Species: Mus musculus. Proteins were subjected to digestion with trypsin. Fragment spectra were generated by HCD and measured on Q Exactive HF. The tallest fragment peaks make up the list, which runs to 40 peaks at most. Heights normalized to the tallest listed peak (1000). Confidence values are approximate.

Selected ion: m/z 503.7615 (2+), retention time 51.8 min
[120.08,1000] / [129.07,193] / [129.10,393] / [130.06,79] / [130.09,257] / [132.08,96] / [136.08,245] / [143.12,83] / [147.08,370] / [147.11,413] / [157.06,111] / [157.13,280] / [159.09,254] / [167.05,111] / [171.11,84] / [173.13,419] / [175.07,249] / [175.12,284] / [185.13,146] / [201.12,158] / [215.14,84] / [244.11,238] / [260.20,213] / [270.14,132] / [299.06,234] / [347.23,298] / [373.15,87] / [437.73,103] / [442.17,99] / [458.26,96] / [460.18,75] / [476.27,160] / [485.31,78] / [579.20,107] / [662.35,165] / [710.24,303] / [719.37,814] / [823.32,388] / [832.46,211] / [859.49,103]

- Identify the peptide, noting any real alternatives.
  - SSLGWESLK	99%

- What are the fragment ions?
  719.37: y6, 173.13: int SL-CO, 147.11: y1, 129.10: y1-H2O, 147.08: a2, 347.23: y3, 130.09: y1-NH3, 159.09: imm. W, 175.07: b2, 244.11: int GW, 260.20: y2, 832.46: y7, 662.35: y5, 476.27: y4, 201.12: int SL, 270.14: b3-H2O, 157.06: b2-H2O, 458.26: y4-H2O, 373.15: int GWE, 171.11: int LG, 143.12: int LG-CO, 460.18: int GWES

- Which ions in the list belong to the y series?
  y1, y2, y3, y4, y5, y6 and y7.

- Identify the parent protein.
  Bifunctional polynucleotide phosphatase/kinase (Pnkp, Q9JLV6), residues 142 to 150.

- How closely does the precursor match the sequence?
  That is an error of -4.6 ppm, since the calculated m/z is 503.7638.

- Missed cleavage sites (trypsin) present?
  No missed sites.